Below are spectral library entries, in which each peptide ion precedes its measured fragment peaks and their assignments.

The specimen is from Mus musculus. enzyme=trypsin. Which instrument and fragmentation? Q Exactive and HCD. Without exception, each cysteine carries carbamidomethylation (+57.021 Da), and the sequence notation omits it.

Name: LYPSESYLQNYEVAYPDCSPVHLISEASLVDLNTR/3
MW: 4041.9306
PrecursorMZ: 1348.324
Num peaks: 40
296.124 103
401.166 94 internal PSES
503.294 416 y4
618.319 93 y5
677.315 92 b6
717.385 207 y6
805.377 118
917.512 192 y8
988.538 209 y9
1006.023 100 y18^2
1112.060 999 y20^2
1193.589 498 y21^2
1204.615 472 y11
1205.599 199
1229.108 296 y22^2
1250.920 214
1251.234 102
1256.272 211 y33^3
1278.624 198 y23^2
1279.155 291
1317.697 331 y12
1343.177 177 y24^2
1343.661 213
1381.622 96
1430.781 158 y13
1470.624 90 b12-17
1481.699 159 y26^2
1482.227 285
1483.253 100
1537.240 245 y27-17^2
1545.740 106 y27^2
1546.734 210
1568.840 115
1602.804 230
1727.862 95
1728.340 184
1764.993 90
1883.879 201 y33^2
1884.404 213 b33^2
2223.090 250 y20
ID confidence: 99%

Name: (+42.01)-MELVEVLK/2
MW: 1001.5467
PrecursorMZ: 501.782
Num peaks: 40
72.082 378 immonium V
84.045 151 immonium E-18
84.082 69 immonium K-17
86.097 223 immonium L/I
92.332 109
98.061 328
102.056 645 immonium E
104.053 682 immonium M
129.102 112 y1-18
130.086 123 y1-17
146.064 999 a1
146.075 39
147.081 79
147.113 346 y1
174.059 713 b1
185.165 81 internal LV-28
197.129 151
213.160 77 internal LV
215.139 101 internal EL-28
229.119 252 internal VE
243.134 102 internal EL
260.197 320 y2
294.191 68 y5^2
303.101 329 b2
324.192 109 internal ELV-18
328.187 156 internal VEV
342.204 204 internal ELV
359.266 224 y3
416.186 93 b3
441.269 90 internal LVEV
453.235 71
470.299 88 y4-18
471.245 110 internal ELVE
488.309 392 y4
570.311 43
587.377 486 y5
700.463 335 y6
701.458 120
811.495 68 y7-18
829.506 254 y7
ID confidence: 99%

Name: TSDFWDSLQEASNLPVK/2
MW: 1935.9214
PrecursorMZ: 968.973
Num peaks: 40
136.075 79
147.113 131 y1
159.092 142 immonium W
229.159 62
232.156 79
252.606 72
286.105 359 b3-18
304.114 473 b3
343.236 999 y3
368.501 75
423.190 333 a4
423.408 79
451.181 92 b4
456.318 104 y4
603.372 114
609.269 130 a5
637.262 173 b5
657.396 455 y6
728.432 431 y7
752.290 188 b6
811.808 109
814.440 328
857.471 443 y8
940.438 131
958.444 105
985.534 500 y9
1091.598 167
1098.624 332 y10
1140.212 103
1185.658 527 y11
1186.630 154
1212.449 108
1221.641 121
1222.631 131
1223.641 148
1300.670 745 y12
1411.159 118
1481.926 118
1486.762 401 y13
1487.785 141
ID confidence: 99%

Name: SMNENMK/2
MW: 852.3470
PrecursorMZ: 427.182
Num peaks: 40
60.045 178 a1
61.011 24
70.066 196
72.082 153
74.061 81
84.045 58 immonium E-18
84.081 395 immonium K-17
86.097 85
87.056 120 immonium N
102.055 27 immonium E
104.053 207 immonium M
110.072 73
129.103 234 y1-18
130.087 123 y1-17
136.076 93
143.070 23
143.082 999
147.113 187 y1
171.076 59
171.149 26
175.119 72
189.087 54
191.085 620 a2
203.122 30
219.080 116 b2
244.093 131
244.165 59
267.117 58
278.153 71 y2
283.663 22
321.014 50
323.644 68
358.137 82 internal NEN
392.194 108 y3
403.179 23
521.240 49 y4
560.280 78
618.255 64 y5-17
635.281 377 y5
655.338 28
ID confidence: 99%